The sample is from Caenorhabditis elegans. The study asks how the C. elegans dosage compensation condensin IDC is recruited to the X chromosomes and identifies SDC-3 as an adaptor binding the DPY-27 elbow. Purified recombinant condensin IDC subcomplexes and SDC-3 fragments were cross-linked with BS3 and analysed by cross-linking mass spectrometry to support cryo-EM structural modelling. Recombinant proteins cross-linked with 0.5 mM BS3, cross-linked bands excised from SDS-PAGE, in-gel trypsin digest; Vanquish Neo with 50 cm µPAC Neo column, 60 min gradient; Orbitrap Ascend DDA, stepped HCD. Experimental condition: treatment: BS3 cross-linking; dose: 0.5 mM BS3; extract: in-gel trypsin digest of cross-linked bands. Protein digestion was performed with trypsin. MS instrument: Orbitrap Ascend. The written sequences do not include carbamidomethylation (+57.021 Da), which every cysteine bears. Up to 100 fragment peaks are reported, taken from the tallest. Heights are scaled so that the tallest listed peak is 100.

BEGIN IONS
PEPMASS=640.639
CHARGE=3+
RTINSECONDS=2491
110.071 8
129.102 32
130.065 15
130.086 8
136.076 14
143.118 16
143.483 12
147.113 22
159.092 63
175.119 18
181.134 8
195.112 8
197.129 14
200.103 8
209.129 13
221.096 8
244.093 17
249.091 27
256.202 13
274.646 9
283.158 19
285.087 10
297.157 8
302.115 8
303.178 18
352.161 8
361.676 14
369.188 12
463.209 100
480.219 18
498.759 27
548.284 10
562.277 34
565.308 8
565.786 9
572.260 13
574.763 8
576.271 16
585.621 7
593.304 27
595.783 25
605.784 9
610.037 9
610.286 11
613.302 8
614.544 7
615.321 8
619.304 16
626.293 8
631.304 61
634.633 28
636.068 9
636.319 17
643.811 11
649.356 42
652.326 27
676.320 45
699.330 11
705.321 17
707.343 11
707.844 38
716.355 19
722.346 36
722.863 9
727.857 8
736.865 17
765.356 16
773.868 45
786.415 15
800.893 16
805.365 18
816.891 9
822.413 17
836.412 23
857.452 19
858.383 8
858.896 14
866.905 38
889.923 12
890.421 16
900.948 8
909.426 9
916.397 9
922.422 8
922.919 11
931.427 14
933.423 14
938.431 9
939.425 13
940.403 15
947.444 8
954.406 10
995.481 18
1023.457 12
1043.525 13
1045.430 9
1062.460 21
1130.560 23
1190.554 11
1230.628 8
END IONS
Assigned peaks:
159.092 immonium W
649.356 y5
129.102 y1-H2O
634.633 parent-H2O+++
249.091 b2
1130.560 y9
836.412 y14++
147.113 y1
857.452 y7
736.865 y12++
619.304 parent-CH4SO+++
800.893 y13++
786.415 y6
136.076 immonium Y
1043.525 y8
565.786 y9++
221.096 a2
130.086 y1-NH3
727.857 y12-H2O++
302.115 b3-H2O
615.321 y10++
110.071 immonium H
What it could be:
1. M[Oxidation]TAQS[Formyl]QVSWAHPEYIK: very likely
Mods: oxidation on M1 and formylation on S5 | Elemental formula: C85H126N22O27S | Theoretical neutral mass: 1918.8883 Da | Explained intensity: 25% | Cleavages seen: 10 of 15 | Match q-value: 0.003 | From protein: Zinc finger protein sdc-3 (sdc-3, P34706) | Organism: Caenorhabditis elegans | Neutral mass: 1918.895 Da | Residues the ladder does not order: M1-T2, S5-Q6, P12-I15